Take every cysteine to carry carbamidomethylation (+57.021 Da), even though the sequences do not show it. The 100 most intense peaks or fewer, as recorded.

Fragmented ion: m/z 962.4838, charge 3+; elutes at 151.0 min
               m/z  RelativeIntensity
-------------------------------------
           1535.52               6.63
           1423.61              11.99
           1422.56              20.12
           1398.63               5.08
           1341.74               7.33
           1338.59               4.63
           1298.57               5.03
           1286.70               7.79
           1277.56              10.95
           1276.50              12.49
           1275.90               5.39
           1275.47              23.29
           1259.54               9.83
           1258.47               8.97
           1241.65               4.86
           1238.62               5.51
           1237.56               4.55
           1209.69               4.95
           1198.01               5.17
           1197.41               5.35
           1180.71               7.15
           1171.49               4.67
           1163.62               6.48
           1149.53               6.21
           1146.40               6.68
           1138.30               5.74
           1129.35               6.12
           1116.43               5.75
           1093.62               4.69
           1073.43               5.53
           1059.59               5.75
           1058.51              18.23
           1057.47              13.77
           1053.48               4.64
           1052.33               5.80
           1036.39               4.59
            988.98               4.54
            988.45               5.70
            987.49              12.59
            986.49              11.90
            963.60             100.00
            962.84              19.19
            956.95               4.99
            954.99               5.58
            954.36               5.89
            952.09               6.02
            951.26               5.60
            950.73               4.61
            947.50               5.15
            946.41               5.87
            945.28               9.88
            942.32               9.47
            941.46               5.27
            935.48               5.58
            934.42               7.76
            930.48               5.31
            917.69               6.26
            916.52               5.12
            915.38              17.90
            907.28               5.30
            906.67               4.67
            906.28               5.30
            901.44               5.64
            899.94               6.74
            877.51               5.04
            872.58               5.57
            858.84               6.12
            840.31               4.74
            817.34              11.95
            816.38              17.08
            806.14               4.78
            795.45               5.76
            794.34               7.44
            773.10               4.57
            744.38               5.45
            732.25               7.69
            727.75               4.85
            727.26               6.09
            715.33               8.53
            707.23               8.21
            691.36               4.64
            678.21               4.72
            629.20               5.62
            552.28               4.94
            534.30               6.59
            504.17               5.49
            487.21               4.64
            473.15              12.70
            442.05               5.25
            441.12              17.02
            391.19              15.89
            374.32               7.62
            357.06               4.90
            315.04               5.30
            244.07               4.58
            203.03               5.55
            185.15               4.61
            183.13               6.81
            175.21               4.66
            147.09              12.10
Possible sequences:
1. QGSLYHEM[Oxidation]AIEPLDDIAAVTDILAQR [90%]
Molecular formula: C125H201N33O43S
Error: +0.7 ppm
Intensity explained: 19%
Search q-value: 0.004
Measured neutral mass: 2884.430 Da
Assigned peaks: y4²⁺ = 244.07; y3 = 374.32; y4 = 487.21; y6 = 715.33; y15²⁺ = 806.14; y7 = 816.38; b15²⁺ = 858.84; y8 = 915.38; y8 M+1 = 916.52; b17-H2O²⁺ = 941.46; b8-NH3 = 945.28; b8-NH3 M+1 = 946.41; y9 = 986.49; y10 = 1057.47; b10 = 1146.40; b11-NH3 = 1258.47; b11 = 1275.47

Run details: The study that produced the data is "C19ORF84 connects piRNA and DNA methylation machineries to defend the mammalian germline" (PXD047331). The sample derives from Mus musculus. The digestion used trypsin. For these measurements the instrument was Orbitrap Fusion Lumos and fragmentation was done by HCD. MS2 resolution: low (0.5 m/z tolerance).